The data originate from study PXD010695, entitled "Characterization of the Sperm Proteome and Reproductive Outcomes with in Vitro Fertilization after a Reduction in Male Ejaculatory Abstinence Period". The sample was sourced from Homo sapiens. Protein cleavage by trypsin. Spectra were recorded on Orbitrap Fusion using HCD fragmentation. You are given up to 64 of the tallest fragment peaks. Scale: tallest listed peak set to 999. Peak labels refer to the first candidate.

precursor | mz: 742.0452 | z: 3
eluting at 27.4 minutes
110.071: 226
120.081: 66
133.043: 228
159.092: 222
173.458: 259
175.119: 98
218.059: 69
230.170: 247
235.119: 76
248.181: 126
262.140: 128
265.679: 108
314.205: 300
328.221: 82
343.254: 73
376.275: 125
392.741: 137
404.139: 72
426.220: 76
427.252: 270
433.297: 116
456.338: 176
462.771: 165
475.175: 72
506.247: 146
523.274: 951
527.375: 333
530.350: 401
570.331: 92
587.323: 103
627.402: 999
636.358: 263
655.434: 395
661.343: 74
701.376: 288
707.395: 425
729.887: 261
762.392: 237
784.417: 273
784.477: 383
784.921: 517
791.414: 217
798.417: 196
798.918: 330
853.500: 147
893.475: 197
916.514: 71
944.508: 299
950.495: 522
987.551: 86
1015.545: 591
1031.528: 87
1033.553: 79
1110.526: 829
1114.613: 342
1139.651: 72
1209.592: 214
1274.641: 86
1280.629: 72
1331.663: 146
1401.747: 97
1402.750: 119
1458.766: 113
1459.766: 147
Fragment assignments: 175.119 -> y1 +R, 426.220 -> y3 +HN, 523.274 -> y4 +P, 262.140 -> y4^2, 636.358 -> y5 +L, 707.395 -> y6 +A, 893.475 -> y7 +W, 950.495 -> y8 +G, 1110.526 -> y9 +C[+57.0215], 1209.592 -> y10 +V, 1280.629 -> y11 +A, 343.254 -> b1 +[+229.1629]-L, 456.338 -> b2 +L, 527.375 -> b3 +A, 655.434 -> b4 +Q, 784.477 -> b5 +E, 944.508 -> b6 +C[+57.0215], 1015.545 -> b7 +A, 1114.613 -> b8 +V, 1274.641 -> b9 +C[+57.0215], 1331.663 -> b10 +G, 506.247 -> y4-17, 916.514 -> a6, 987.551 -> a7, 218.059 -> internal C[+57.0215]G, 235.119 -> internal PH, 404.139 -> internal C[+57.0215]GW, 475.175 -> internal C[+57.0215]GWA, 110.071 -> imm H, 133.043 -> imm C(cam), 159.092 -> imm W, 230.170 -> cleaved tag
Proposed sequence: [+229.1629]-LLAQEC[+57.0215]AVC[+57.0215]GWALPHNR, 99%
Elemental formula: C94[13C]4H155N28[15N]O26S2
Calculated monoisotopic mass: 2223.1244 Da
Matched intensity: 55%
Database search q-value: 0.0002
Protein match: E3 ubiquitin-protein ligase RNF31 (RNF31, Q96EP0)
Protein positions: 694-710
Protein's organism: Homo sapiens
Precursor neutral mass: 2223.114 Da